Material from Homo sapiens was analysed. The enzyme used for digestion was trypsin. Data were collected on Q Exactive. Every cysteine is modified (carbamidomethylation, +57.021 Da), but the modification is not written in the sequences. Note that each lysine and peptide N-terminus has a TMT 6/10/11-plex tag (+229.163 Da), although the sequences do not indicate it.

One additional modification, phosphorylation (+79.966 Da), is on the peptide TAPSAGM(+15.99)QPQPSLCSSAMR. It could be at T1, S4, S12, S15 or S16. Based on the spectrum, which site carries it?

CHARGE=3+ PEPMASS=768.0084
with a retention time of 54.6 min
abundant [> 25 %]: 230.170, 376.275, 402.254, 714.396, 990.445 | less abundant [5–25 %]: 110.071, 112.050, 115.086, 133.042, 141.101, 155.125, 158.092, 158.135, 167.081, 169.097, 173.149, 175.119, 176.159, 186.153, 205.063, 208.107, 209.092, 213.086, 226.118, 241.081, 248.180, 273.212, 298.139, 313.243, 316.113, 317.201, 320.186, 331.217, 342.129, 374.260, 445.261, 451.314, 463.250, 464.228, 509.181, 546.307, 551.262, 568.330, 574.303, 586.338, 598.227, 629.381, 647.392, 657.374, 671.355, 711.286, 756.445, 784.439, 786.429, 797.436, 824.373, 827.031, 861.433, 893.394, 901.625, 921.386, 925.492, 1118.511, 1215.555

Checked against y5+ at 551.262, y6+ at 711.286 and y7+ at 824.373: S12 fits, no fit for S15. With the modification on S12 there is a fit to y5+ at 551.262, y6+ at 711.286 and y7+ at 824.373; with it on S16 there is not. Fits S12, not S4: b4+ at 586.338, b5+ at 657.374 and b6+ at 714.396. Site = S12; peptide = TAPSAGM(+15.99)QPQPS(+79.97)LCSSAMR.

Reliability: highly likely
Interpreted peaks: Imm-C(cam) (133.042), y1-NH3+ (158.092), y1+ (175.119), tag ion (230.170), b1+ (331.217), a2+ (374.260), b2+ (402.254), y4+ (464.228), y5+ (551.262), b4-H2O+ (568.330), b4+ (586.338), a5+ (629.381), b5+ (657.374), y6+ (711.286), b6+ (714.396), b7-CH4SO+ (797.436), y7+ (824.373), b7+ (861.433), y8-H3PO4+ (893.394), b8-CH4SO+ (925.492), y9-H3PO4+ (990.445), y10-H3PO4+ (1118.511), y11-H3PO4+ (1215.555)